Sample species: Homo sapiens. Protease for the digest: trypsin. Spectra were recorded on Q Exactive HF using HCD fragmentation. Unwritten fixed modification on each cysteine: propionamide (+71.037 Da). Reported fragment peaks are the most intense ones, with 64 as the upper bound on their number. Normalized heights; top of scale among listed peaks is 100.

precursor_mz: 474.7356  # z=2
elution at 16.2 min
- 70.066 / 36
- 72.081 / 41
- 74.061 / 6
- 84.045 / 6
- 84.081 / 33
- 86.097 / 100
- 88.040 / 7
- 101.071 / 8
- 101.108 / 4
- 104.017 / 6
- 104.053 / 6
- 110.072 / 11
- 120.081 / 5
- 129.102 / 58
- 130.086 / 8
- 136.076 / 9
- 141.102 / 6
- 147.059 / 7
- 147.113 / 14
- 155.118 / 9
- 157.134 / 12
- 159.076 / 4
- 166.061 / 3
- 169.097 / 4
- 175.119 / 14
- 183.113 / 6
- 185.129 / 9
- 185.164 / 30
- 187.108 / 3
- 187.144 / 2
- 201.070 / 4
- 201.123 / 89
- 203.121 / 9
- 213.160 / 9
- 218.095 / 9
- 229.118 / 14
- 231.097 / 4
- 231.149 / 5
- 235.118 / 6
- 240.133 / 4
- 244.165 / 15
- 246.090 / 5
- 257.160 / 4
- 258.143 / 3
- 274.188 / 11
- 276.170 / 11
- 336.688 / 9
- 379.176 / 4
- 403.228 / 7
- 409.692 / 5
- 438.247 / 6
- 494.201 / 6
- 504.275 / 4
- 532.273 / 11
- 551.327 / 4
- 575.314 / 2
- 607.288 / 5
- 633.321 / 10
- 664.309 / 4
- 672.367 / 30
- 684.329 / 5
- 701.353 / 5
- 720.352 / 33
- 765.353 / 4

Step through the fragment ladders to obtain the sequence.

Given a precursor m/z of 474.7356 and a charge of 2+, the neutral mass equals 947.457 Da.

Reading the y ions from the C-terminus, with water plus a proton (19.018) as the start:
y1 175.119: +156.101 = R
y2 274.188: +99.069 = V
y3 403.228: +129.040 = E
y4 532.273: +129.045 = E
y5 633.321: +101.048 = T
y6 720.352: +87.031 = S
From the final y ion to the full peptide (MH+): 228.11 = perhaps D + L/I, or E + V, or M + P (order unknown)

Reading, N- to C-terminus: [228.11 Da]STEEVR (unresolved stretches are given as masses).

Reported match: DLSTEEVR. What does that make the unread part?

DL weighs 228.111, for the gap of 228.11.
Its calculated mass is 947.456 Da, and the precursor gives 947.457.

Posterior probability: 99%
Peaks accounted for: imm L/I 86.097 | a2 201.123 | imm V 72.081 | y6 720.352 | y1 175.119 | b2 229.118 | y2 274.188 | y4 532.273 | y5 633.321 | y3 403.228 | a1 88.040 | imm E-H2O 84.045 | imm T 74.061 | internal TE 231.097 | y2-NH3 257.160